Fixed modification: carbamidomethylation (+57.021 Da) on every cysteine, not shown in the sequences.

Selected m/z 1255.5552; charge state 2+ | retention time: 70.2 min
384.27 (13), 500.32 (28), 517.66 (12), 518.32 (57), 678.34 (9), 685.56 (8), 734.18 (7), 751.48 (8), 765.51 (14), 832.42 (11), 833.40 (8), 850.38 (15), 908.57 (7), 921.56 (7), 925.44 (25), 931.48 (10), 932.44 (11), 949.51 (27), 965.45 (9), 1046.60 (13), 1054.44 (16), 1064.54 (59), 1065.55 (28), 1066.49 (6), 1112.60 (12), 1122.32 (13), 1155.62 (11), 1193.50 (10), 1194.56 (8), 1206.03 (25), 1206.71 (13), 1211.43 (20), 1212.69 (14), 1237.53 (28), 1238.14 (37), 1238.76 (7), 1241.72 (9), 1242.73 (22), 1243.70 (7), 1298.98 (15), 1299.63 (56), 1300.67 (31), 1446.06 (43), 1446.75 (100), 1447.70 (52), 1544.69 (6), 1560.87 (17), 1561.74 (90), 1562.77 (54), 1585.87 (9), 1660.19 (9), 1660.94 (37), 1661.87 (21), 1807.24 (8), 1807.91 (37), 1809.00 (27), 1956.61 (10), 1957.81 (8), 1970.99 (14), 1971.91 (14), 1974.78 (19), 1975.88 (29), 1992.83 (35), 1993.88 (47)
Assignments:
  500.32 y6-H2O
  518.32 y6
  678.34 y7
  685.56 b7-H2O
  765.51 y8
  832.42 b8-H2O
  850.38 b8
  908.57 y9-NH3
  921.56 a9
  925.44 y9
  931.48 b9-H2O
  932.44 b9-NH3
  949.51 b9
  1046.60 b10-H2O
  1054.44 y10
  1064.54 b10
  1065.55 b10 isotope
  1122.32 y21++
  1155.62 y11
  1193.50 b11-H2O
  1206.03 y23++
  1242.73 y12
  1243.70 y12 isotope
  1299.63 y13
  1300.67 y13 isotope
  1446.75 y14
  1447.70 y14 isotope
  1544.69 y15-NH3
  1561.74 y15
  1562.77 y15 isotope
  1585.87 b15
  1660.94 y16
  1661.87 y16 isotope
  1807.91 y17
  1809.00 y17 isotope
  1970.99 y18
  1971.91 y18 isotope
  1974.78 b18-H2O
  1975.88 b18-NH3
  1992.83 b18
  1993.88 b18 isotope
Proposed sequence: VPAGQSYFVDFGSTECSCPPGGGK[+6.0201]
Confidence: 99%
Mods: a heavy SILAC label on K24; Theoretical neutral mass: 2509.0985 Da; Error: -1.1 ppm; Share of listed intensity explained: 78%; Backbone bonds with an ion: 15 of 23; From protein: Fibulin-2 (Fbln2, P37889); Precursor neutral mass: 2509.096 Da; Residues whose order the peaks leave open: P2-A3, G4-S6, P19-K24

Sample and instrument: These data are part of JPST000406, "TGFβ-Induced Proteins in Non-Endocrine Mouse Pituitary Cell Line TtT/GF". In terms of species, the sample is from Mus musculus. The proteins were cleaved with trypsin. Mass spectrometer: LTQ Orbitrap. Expect fragment mass errors of up to 0.5 m/z.